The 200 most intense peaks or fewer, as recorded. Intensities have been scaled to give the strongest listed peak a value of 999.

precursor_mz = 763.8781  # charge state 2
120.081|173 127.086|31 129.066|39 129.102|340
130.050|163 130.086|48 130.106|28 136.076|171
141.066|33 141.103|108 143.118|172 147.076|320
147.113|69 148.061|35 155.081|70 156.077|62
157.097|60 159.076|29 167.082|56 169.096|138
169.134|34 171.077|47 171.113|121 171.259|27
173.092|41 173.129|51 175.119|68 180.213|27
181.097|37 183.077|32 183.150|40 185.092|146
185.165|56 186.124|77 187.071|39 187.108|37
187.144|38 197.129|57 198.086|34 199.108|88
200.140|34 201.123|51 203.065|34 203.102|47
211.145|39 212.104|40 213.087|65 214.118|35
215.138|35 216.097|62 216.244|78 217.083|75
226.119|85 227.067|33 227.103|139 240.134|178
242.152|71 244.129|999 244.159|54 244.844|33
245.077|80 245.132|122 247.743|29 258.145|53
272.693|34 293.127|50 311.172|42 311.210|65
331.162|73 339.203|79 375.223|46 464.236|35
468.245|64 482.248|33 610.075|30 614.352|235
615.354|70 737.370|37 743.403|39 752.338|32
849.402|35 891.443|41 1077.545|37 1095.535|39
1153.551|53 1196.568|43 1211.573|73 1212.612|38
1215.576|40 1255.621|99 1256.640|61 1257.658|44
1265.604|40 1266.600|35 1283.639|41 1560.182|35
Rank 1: TPIYRDTFTTSPQ (high, 99%)
PTMs: none | Elemental formula: C68H103N17O23 | Error: +0.2 ppm | Matched intensity: 36% | Bond coverage: 6 of 12 | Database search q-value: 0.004 | Measured neutral mass: 1525.742 Da | Specificity: one end was not made by the enzyme | Order not shown by the fragments: T1-P2, Y4-T9
Matched peaks: y2 at 244.129 | y1 at 147.076 | imm. F at 120.081 | imm. Y at 136.076 | y1-17 at 130.050 | y2-17 at 227.103 | a2 at 171.113 | b2 at 199.108 | y2-18 at 226.119 | y3 at 331.162 | b11 at 1283.639 | b11-18 at 1265.604 | y10 at 1215.576 | b9 at 1095.535 | y1-18 at 129.066 | b2-18 at 181.097 | b9-18 at 1077.545 | b11-18 isotope at 1266.600

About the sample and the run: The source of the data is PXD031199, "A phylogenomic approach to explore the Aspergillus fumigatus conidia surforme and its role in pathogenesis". Conditions of this sample: material: conidial surface peptides (trypsin shaving); medium: potato dextrose agar. Enzyme used for proteolysis: trypsin. MS instrument: Q Exactive HF.